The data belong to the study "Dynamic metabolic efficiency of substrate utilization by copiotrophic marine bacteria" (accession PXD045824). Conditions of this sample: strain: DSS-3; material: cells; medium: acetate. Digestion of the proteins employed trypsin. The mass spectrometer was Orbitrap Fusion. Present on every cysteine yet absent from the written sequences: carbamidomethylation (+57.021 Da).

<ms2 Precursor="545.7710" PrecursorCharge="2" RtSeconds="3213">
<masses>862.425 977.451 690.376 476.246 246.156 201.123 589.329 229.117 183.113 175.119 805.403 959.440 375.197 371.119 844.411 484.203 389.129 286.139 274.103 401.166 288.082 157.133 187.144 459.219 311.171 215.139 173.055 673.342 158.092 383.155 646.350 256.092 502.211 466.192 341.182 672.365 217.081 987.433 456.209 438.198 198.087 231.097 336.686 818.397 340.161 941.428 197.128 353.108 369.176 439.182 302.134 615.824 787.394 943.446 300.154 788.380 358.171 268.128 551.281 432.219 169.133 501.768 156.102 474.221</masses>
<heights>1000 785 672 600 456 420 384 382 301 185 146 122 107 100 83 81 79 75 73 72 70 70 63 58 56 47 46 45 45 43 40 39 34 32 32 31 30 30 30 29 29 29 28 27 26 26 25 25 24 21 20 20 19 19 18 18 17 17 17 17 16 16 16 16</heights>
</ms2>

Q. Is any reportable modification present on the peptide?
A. The answer is no.

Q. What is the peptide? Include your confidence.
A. LDGDTITEAR, 0.99

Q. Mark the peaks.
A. y(8)+ 862.425; y(9)+ 977.451; y(6)+ 690.376; y(4)+ 476.246; y(2)+ 246.156; a(2)+ 201.123; y(5)+ 589.329; b(2)+ 229.117; y(1)+ 175.119; y(7)+ 805.403; y(9)-H2O+ 959.440; y(3)+ 375.197; y(8)-H2O+ 844.411; b(5)-H2O+ 484.203; int(DGDT) 389.129; b(3)+ 286.139; int(GDT) 274.103; b(4)+ 401.166; int(DGD) 288.082; int(TI-CO) 187.144; y(4)-NH3+ 459.219; int(TI) 215.139; int(DG) 173.055; y(1)-NH3+ 158.092; b(4)-H2O+ 383.155; int(GDT-H2O) 256.092; b(5)+ 502.211; y(6)-H2O+ 672.365; int(DT) 217.081; int(TE) 231.097; y(6)-H2O++ 336.686; int(TI-H2O) 197.128; int(TEA) 302.134; y(7)-H2O+ 787.394; y(7)-NH3+ 788.380; y(3)-NH3+ 358.171; b(3)-H2O+ 268.128; a(5)+ 474.221

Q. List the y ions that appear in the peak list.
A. y1, y2, y3, y4, y5, y6, y7, y8 and y9.

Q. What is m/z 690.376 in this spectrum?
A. m/z 690.376 is y(6)+: the last 6 residues (TITEAR), charge 1+.

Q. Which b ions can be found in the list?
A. b2, b3, b4 and b5.

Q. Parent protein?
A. Xanthine dehydrogenase family protein, medium subunit (SPOA0412, Q5LKG9, Ruegeria pomeroyi), residues 201 to 210.